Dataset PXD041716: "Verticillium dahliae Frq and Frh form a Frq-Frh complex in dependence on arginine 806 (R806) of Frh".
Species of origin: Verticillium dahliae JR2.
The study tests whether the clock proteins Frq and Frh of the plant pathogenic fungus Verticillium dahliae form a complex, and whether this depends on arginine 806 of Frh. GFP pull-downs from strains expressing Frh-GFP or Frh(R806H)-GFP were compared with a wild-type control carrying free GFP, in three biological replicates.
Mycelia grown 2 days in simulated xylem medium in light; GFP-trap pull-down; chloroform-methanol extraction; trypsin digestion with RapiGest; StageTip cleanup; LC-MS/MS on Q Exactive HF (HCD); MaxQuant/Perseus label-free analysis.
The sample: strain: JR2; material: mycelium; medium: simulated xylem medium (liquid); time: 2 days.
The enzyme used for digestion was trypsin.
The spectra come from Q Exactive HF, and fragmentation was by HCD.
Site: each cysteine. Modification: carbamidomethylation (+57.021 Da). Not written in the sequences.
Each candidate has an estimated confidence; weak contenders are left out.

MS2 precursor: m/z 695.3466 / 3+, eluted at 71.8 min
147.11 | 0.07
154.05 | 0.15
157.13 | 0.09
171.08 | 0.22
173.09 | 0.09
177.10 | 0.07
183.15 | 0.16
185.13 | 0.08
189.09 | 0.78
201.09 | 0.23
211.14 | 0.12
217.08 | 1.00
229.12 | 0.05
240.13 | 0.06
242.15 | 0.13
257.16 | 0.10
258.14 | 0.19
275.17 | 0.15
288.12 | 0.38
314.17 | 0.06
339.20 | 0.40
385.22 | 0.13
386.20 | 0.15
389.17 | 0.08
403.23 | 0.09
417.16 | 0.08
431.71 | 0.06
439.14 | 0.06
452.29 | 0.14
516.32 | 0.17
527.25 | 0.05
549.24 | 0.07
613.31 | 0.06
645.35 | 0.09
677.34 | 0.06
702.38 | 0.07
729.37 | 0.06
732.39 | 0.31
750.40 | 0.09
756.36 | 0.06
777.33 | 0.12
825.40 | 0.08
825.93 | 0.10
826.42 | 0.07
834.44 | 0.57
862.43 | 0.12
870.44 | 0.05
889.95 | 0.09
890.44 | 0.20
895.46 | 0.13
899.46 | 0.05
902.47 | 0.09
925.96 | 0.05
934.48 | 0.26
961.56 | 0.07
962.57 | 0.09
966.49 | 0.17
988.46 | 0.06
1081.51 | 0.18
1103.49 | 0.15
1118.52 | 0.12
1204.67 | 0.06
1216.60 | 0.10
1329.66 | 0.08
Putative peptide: SEAEPLQLIDAYSELQQK with a sodium ion in place of a proton (+21.982 Da); the site is not settled (90%)
Ions assigned:
147.11 | 0.07 y1
154.05 | 0.15 none
157.13 | 0.09 none
171.08 | 0.22 none
173.09 | 0.09 int(EA-CO)
177.10 | 0.07 none
183.15 | 0.16 int(PL-CO)
185.13 | 0.08 none
189.09 | 0.78 a2
201.09 | 0.23 int(EA)
211.14 | 0.12 int(PL)
217.08 | 1.00 b2
229.12 | 0.05 none
240.13 | 0.06 none
242.15 | 0.13 int(LQ)
257.16 | 0.10 y2-H2O
258.14 | 0.19 y2-NH3
275.17 | 0.15 y2
288.12 | 0.38 b3
314.17 | 0.06 none
339.20 | 0.40 int(PLQ)
385.22 | 0.13 y3-H2O
386.20 | 0.15 y3-NH3
389.17 | 0.08 a4
403.23 | 0.09 y3
417.16 | 0.08 b4
431.71 | 0.06 none
439.14 | 0.06 none
452.29 | 0.14 int(PLQL)
516.32 | 0.17 y4
527.25 | 0.05 none
549.24 | 0.07 none
613.31 | 0.06 none
645.35 | 0.09 y5
677.34 | 0.06 none
702.38 | 0.07 int(PLQLID[Cation:Na])
729.37 | 0.06 y12^2
732.39 | 0.31 y6
750.40 | 0.09 none
756.36 | 0.06 none
777.33 | 0.12 none
825.40 | 0.08 none
825.93 | 0.10 y14-NH3^2
826.42 | 0.07 none
834.44 | 0.57 y14^2
862.43 | 0.12 none
870.44 | 0.05 none
889.95 | 0.09 y15-H2O^2
890.44 | 0.20 y15-NH3^2
895.46 | 0.13 y7
899.46 | 0.05 none
902.47 | 0.09 none
925.96 | 0.05 y16-NH3^2
934.48 | 0.26 y16^2
961.56 | 0.07 none
962.57 | 0.09 none
966.49 | 0.17 y8
988.46 | 0.06 none
1081.51 | 0.18 none
1103.49 | 0.15 y9
1118.52 | 0.12 b10
1204.67 | 0.06 none
1216.60 | 0.10 none
1329.66 | 0.08 y11